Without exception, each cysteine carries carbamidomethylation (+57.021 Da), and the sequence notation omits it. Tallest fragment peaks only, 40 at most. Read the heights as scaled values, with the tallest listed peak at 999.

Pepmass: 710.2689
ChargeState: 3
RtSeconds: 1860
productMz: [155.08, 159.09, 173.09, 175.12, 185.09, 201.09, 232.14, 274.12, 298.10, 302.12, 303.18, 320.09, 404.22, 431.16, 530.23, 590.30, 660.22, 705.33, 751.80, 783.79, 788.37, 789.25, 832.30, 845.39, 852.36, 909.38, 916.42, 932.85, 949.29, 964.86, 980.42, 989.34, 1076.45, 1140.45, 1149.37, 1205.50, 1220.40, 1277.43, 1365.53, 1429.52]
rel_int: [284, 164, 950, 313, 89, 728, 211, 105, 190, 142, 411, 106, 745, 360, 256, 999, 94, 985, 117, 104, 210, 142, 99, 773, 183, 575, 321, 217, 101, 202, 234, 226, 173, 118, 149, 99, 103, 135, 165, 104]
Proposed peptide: AETTCHCQ[Deamidated]CAGM[Oxidation]DWTGAR
Certainty: 0.99
Lower-ranked matches: none close
Theoretical neutral mass: 2127.7867 Da; Share of listed intensity explained: 84%; Backbone bonds with an ion: 12 of 17; From protein: Resistin (RETN, Q9HD89); Neutral mass: 2127.785 Da; Order taken from the database: A1-E2, T3-C5, C7-Q8, G16-A17
Marked peaks: y5 = 590.30, y6 = 705.33, a2 = 173.09, y8-CH4SO = 845.39, y4 = 404.22, b2 = 201.09, y8 = 909.38, y3 = 303.18, y9-CH4SO = 916.42, y1 = 175.12, y9 = 980.42, b8 = 989.34, y16-CH4SO++ = 932.85, y7-CH4SO = 788.37, y16++ = 964.86, CH internal = 298.10, y7 = 852.36, y10-CH4SO = 1076.45, y12-CH4SO = 1365.53, imm(W) = 159.09, b9 = 1149.37, b11 = 1277.43, y10 = 1140.45, y13-CH4SO++ = 751.80, GM[Oxidation]D internal = 320.09, y12 = 1429.52, y13++ = 783.79, b10 = 1220.40, y11-CH4SO = 1205.50

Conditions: The analysed material came from Homo sapiens. Sample conditions: material: dental calculus (archaeological). The sample was digested using trypsin. The mass spectrometer used was Q Exactive Plus, with HCD as the fragmentation method.